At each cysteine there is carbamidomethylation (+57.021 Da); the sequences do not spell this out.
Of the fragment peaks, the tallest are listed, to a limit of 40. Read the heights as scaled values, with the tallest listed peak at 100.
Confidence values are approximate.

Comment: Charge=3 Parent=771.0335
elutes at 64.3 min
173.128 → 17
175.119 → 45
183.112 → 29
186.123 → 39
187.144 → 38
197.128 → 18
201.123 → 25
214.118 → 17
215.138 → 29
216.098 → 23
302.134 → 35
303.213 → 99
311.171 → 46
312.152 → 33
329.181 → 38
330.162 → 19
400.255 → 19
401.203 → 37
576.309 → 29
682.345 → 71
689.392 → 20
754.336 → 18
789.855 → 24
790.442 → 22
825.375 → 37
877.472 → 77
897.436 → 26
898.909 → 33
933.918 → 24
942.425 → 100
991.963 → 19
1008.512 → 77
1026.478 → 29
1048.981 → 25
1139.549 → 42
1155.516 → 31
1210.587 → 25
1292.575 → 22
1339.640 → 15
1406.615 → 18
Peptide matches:
* LTNVSFAATNHEESQPCHLR 99%
Modifications: only the fixed ones
Theoretical neutral mass: 2310.0811 Da
Bonds covered: 14 of 19
Protein's organism: Ruegeria pomeroyi
Precursor neutral mass: 2310.079 Da
Stretches of unproven order: L1-T2, S14-Q15, P16-L19
Matched peaks:
175.119 → y1+
186.123 → internal NV-CO
187.144 → a2+
197.128 → b2-H2O+
214.118 → internal NV
215.138 → b2+
216.098 → internal TN
311.171 → b3-H2O+
312.152 → b3-NH3+
329.181 → b3+
682.345 → y5+
754.336 → y12++
789.855 → y13++
825.375 → y14++
897.436 → y7+
898.909 → y15++
933.918 → y16-NH3++
942.425 → y16++
991.963 → y17++
1026.478 → y8+
1048.981 → y18++
1139.549 → b11-NH3+
1155.516 → y9+
1292.575 → y10+
1406.615 → y11+
Probably co-isolated: VTEAMMSTISADKR/2 at m/z 770.38, with b2+ 201.123, y2+ 303.213, b3+ 330.162, b4+ 401.203, y5+ 576.309, y6+ 689.392, y7+ 790.442, y8+ 877.472, y9+ 1008.512, y11+ 1210.587, y12+ 1339.640

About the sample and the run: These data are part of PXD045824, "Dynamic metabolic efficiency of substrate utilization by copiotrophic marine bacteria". Organisms in this study: Alteromonas macleodii and Ruegeria pomeroyi DSS-3. Sample details: strain: DSS-3; material: cells; medium: acetate. The proteins were cleaved with trypsin. Recorded on Orbitrap Fusion.